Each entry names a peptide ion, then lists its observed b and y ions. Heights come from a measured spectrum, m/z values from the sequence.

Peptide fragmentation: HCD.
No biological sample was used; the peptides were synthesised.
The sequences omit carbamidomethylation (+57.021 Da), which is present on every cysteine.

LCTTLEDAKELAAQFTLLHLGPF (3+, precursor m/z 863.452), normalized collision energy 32
	Ion at 166.086, int. 59 (y1)
	Ion at 263.139, int. 919 (y2)
	Ion at 274.122, int. 999 (b2)
	Ion at 320.160, int. 220 (y3)
	Ion at 375.170, int. 151 (b3)
	Ion at 433.245, int. 174 (y4)
	Ion at 476.217, int. 68 (b4)
	Ion at 570.303, int. 976 (y5)
	Ion at 581.276, int. 92 (b10++)
	Ion at 589.301, int. 89 (b5)
	Ion at 673.337, int. 75 (b12++)
	Ion at 683.388, int. 489 (y6)
	Ion at 718.344, int. 54 (b6)
	Ion at 796.472, int. 372 (y7)
	Ion at 846.419, int. 76 (b15++)
	Ion at 897.519, int. 785 (y8)
	Ion at 1044.588, int. 761 (y9)
	Ion at 1057.070, int. 81 (y19++)
	Ion at 1107.594, int. 182 (y20++)
	Ion at 1158.118, int. 342 (y21++)
	Ion at 1161.546, int. 273 (b10)
	Ion at 1172.646, int. 220 (y10)
	Ion at 1243.683, int. 378 (y11)
	Ion at 1314.720, int. 259 (y12)
	Ion at 1427.805, int. 101 (y13)

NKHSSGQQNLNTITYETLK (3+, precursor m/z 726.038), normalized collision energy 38
	Ion at 147.113, int. 351 (y1)
	Ion at 243.145, int. 202 (b2)
	Ion at 260.197, int. 274 (y2)
	Ion at 306.148, int. 30 (b6++)
	Ion at 361.245, int. 500 (y3)
	Ion at 370.178, int. 178 (b7++)
	Ion at 380.204, int. 125 (b3)
	Ion at 434.207, int. 206 (b8++)
	Ion at 467.236, int. 141 (b4)
	Ion at 490.287, int. 339 (y4)
	Ion at 491.228, int. 353 (b9++)
	Ion at 547.771, int. 83 (b10++)
	Ion at 554.268, int. 102 (b5)
	Ion at 611.290, int. 92 (b6)
	Ion at 653.350, int. 431 (y5)
	Ion at 655.316, int. 29 (b12++)
	Ion at 739.348, int. 344 (b7)
	Ion at 754.398, int. 999 (y6)
	Ion at 867.482, int. 320 (y7)
	Ion at 968.530, int. 401 (y8)
	Ion at 981.450, int. 219 (b9)
	Ion at 1082.573, int. 401 (y9)
	Ion at 1094.534, int. 33 (b10)
	Ion at 1195.657, int. 87 (y10)
	Ion at 1309.700, int. 28 (y11)

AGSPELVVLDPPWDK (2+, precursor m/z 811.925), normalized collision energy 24
	Ion at 129.066, int. 3 (b2)
	Ion at 147.113, int. 9 (y1)
	Ion at 216.098, int. 17 (b3)
	Ion at 262.140, int. 20 (y2)
	Ion at 313.151, int. 7 (b4)
	Ion at 442.193, int. 45 (b5)
	Ion at 448.219, int. 9 (y3)
	Ion at 545.272, int. 25 (y4)
	Ion at 555.277, int. 125 (b6)
	Ion at 591.332, int. 2 (y10++)
	Ion at 642.325, int. 999 (y5)
	Ion at 654.346, int. 224 (b7)
	Ion at 704.380, int. 338 (y12++)
	Ion at 747.896, int. 33 (y13++)
	Ion at 753.414, int. 126 (b8)
	Ion at 757.352, int. 143 (y6)
	Ion at 866.498, int. 82 (b9)
	Ion at 870.436, int. 149 (y7)
	Ion at 969.504, int. 341 (y8)
	Ion at 981.525, int. 169 (b10)
	Ion at 1068.572, int. 196 (y9)
	Ion at 1078.578, int. 3 (b11)
	Ion at 1175.631, int. 2 (b12)
	Ion at 1181.656, int. 75 (y10)
	Ion at 1310.699, int. 21 (y11)
	Ion at 1361.710, int. 7 (b13)
	Ion at 1407.752, int. 24 (y12)
	Ion at 1476.737, int. 4 (b14)
	Ion at 1494.784, int. 2 (y13)

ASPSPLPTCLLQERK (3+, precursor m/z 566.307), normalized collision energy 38
	Ion at 147.113, int. 49 (y1)
	Ion at 152.111, int. 7 (y2++)
	Ion at 159.076, int. 127 (b2)
	Ion at 303.214, int. 84 (y2)
	Ion at 337.203, int. 18 (y5++)
	Ion at 393.745, int. 13 (y6++)
	Ion at 432.257, int. 36 (y3)
	Ion at 473.761, int. 83 (y7++)
	Ion at 524.284, int. 97 (y8++)
	Ion at 560.315, int. 235 (y4)
	Ion at 572.811, int. 999 (y9++)
	Ion at 629.353, int. 106 (y10++)
	Ion at 673.399, int. 236 (y5)
	Ion at 677.879, int. 97 (y11++)
	Ion at 721.395, int. 56 (y12++)
	Ion at 786.483, int. 140 (y6)
	Ion at 946.514, int. 172 (y7)
	Ion at 1047.562, int. 131 (y8)
	Ion at 1144.614, int. 593 (y9)
	Ion at 1257.698, int. 42 (y10)
	Ion at 1354.751, int. 18 (y11)
	Ion at 1441.783, int. 8 (y12)

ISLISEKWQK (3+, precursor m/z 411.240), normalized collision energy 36
	Ion at 147.113, int. 216 (y1)
	Ion at 201.123, int. 916 (b2)
	Ion at 275.171, int. 139 (y2)
	Ion at 314.207, int. 49 (b3)
	Ion at 403.214, int. 130 (y6++)
	Ion at 459.756, int. 122 (y7++)
	Ion at 461.251, int. 555 (y3)
	Ion at 589.346, int. 293 (y4)
	Ion at 718.388, int. 147 (y5)
	Ion at 805.420, int. 999 (y6)
	Ion at 918.504, int. 403 (y7)

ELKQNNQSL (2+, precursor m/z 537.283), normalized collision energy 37
	Ion at 132.102, int. 819 (y1)
	Ion at 219.134, int. 999 (y2)
	Ion at 243.134, int. 129 (b2)
	Ion at 613.330, int. 172 (b5)
	Ion at 727.373, int. 182 (b6)
	Ion at 831.432, int. 323 (y7)

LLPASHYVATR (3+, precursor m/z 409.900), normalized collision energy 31
	Ion at 175.119, int. 622 (y1)
	Ion at 227.175, int. 218 (b2)
	Ion at 347.204, int. 327 (y3)
	Ion at 373.701, int. 305 (y6++)
	Ion at 417.217, int. 320 (y7++)
	Ion at 446.272, int. 380 (y4)
	Ion at 452.735, int. 300 (y8++)
	Ion at 501.262, int. 999 (y9++)
	Ion at 609.336, int. 539 (y5)
	Ion at 833.426, int. 310 (y7)
	Ion at 904.464, int. 181 (y8)